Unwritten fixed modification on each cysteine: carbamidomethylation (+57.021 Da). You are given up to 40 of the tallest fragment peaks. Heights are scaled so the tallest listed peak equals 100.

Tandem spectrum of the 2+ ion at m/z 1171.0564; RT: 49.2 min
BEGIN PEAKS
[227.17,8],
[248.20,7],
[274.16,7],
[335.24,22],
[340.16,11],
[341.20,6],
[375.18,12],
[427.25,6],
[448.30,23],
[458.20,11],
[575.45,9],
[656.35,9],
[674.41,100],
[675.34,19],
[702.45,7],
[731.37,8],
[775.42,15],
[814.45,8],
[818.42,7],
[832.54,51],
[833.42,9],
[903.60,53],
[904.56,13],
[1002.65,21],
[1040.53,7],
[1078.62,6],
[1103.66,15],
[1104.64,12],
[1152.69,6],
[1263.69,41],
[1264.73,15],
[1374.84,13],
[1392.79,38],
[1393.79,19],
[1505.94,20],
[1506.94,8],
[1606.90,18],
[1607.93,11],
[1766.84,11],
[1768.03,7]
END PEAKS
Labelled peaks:
- 674.41: y6
- 903.60: y9
- 832.54: y8
- 1263.69: y12
- 1392.79: y13
- 448.30: y4
- 335.24: y3
- 1002.65: y10
- 1505.94: y14
- 675.34: y6 isotope
- 1393.79: y13 isotope
- 1606.90: y15
- 1264.73: y12 isotope
- 775.42: y7
- 1103.66: y11
- 904.56: y9 isotope
- 1104.64: y11 isotope
- 1766.84: y16
- 1607.93: y15 isotope
- 833.42: y8 isotope
- 656.35: y6-H2O
- 575.45: b6
- 814.45: y8-H2O
- 1506.94: y14 isotope
- 248.20: y2
- 818.42: b8-H2O
- 274.16: a3
- 1768.03: y16 isotope
- 1078.62: b10
Ranking: {"VTTGDTCTLECTVAGTPELSTK": "99%"}
Modified residues: only the fixed ones | Elemental formula: C95H161N25O39S2 | Matched intensity: 86% | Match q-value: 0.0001 | Taxon: Homo sapiens | Neutral mass: 2340.098 Da | Stretches of unproven order: V1-T6, P17-E18, T21-K22

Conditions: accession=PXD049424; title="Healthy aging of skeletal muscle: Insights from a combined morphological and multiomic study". Species of origin: Homo sapiens. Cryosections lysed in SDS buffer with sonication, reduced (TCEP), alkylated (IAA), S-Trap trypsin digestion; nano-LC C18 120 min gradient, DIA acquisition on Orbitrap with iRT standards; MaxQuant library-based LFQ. Digest: trypsin. The instrument was Orbitrap Fusion Lumos, and the fragmentation method was HCD. Low-resolution MS/MS; allow 0.5 m/z on fragment masses.